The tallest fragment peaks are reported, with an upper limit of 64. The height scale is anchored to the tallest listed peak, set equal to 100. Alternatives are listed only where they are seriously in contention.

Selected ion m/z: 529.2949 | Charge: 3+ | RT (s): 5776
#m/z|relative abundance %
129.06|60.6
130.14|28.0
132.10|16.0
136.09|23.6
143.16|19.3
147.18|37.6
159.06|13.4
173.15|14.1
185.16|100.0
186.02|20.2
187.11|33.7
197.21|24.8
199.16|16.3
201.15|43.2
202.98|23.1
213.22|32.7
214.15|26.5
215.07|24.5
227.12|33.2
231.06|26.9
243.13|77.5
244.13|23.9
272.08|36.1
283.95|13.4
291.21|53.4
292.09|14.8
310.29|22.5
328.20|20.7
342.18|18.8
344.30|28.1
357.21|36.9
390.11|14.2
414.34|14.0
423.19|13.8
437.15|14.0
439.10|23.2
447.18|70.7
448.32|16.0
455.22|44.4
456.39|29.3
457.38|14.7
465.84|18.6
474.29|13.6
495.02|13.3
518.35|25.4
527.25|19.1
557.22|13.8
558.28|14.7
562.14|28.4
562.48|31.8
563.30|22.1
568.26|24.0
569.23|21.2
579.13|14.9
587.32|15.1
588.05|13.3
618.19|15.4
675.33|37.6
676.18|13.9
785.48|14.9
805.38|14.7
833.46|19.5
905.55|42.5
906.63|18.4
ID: IVNQILTEIDGVGSK
ID confidence: 0.99
Runners-up: -
PTMs: none
Calculated mass: 1584.8723 Da
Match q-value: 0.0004
Explained peaks:
a(2)+ 185.16
y(5)+ 447.18
y(1)-H2O+ 129.06
y(3)+ 291.21
b(4)+ 455.22
y(9)+ 905.55
y(1)+ 147.18
y(7)+ 675.33
b(2)+ 213.22
y(6)+ 562.48
b(5)+ 568.26
b(3)-NH3+ 310.29
y(9)+ isotope 906.63
y(5)+ isotope 448.32
y(4)+ 390.11
y(7)+ isotope 676.18

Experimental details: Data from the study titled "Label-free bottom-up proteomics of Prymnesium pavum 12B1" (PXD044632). Sample source (organism): Prymnesium parvum. Recorded for this sample: strain: 12B1; material: lyophilized cell pellet; extract: tryptic peptides (urea/SDS lysate). Digestion enzyme: trypsin. Instrument and fragmentation method: Orbitrap Fusion, HCD. Fragment masses are of low resolution, good to about 0.5 m/z.